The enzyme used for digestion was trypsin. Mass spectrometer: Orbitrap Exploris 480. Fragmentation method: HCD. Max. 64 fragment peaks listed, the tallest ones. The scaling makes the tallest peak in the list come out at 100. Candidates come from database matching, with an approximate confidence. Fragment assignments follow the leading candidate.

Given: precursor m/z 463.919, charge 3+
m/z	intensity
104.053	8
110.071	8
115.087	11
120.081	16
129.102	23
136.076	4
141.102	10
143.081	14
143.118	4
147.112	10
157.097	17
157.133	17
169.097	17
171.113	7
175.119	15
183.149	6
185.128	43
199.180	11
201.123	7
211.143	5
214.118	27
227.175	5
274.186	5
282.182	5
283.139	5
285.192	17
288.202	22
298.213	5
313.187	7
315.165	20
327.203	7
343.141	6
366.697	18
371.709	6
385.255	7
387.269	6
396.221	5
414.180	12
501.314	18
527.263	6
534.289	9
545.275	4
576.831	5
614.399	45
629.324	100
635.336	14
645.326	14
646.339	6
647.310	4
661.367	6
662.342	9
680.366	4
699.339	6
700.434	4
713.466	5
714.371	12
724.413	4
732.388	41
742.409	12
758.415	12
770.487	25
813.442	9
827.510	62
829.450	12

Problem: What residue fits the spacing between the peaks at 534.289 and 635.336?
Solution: The spacing comes out at 101.047. That corresponds to threonine (T), residue mass 101.048.

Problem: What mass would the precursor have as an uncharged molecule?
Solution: Multiplying (m/z − 1.00728) by 3 gives a neutral mass of 1388.735 Da.

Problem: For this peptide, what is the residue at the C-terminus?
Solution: Lysine, K.

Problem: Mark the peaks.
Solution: y1 (147.11); y6 (534.29); y7 (635.34); y8 (732.39); y8++ (366.70); b2 (143.08); b3 (214.12); b4 (327.20); b6 (545.28); y1-H2O (129.10); y2-NH3 (201.12); y8-H2O (714.37); b5-H2O (396.22); b6-H2O (527.26); a2 (115.09); imm M (104.05)

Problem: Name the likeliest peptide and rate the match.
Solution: AAALSMIPTSTGAAK (almost certain)
Further peaks fit a co-eluting peptide: VGGVLNIVR, charge 2, m/z 463.79; its peaks: b2 (157.10); y1 (175.12); y2 (274.19); b4 (313.19); y3 (387.27); y4 (501.31); y5 (614.40); y6 (713.47); y7 (770.49); y8 (827.51)